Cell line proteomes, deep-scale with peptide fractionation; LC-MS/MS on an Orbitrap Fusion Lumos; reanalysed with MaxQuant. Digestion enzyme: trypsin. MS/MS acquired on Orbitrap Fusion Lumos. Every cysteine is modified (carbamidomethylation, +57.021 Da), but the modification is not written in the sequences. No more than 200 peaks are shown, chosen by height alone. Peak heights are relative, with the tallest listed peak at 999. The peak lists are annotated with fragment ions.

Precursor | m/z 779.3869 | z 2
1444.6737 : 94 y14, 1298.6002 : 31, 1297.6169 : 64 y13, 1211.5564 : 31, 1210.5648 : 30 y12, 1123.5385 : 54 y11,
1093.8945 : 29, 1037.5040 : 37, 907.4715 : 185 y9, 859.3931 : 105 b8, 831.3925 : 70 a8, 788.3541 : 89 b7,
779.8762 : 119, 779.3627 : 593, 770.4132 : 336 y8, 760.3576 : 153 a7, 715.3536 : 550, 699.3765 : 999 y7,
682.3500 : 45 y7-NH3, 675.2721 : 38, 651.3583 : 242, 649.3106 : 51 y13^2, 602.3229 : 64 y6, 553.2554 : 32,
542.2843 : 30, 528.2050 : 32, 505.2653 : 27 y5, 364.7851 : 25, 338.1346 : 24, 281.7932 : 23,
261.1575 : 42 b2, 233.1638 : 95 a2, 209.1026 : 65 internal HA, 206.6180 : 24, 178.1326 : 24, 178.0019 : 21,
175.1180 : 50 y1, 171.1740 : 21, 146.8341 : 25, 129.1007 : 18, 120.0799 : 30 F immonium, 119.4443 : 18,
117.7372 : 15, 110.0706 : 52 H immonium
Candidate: IFSSSEHAPPAATSR, 99%
Modifications: none | Calculated mass: 1556.7583 Da | Bonds covered: 10 of 14 | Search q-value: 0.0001 | Neutral mass: 1556.759 Da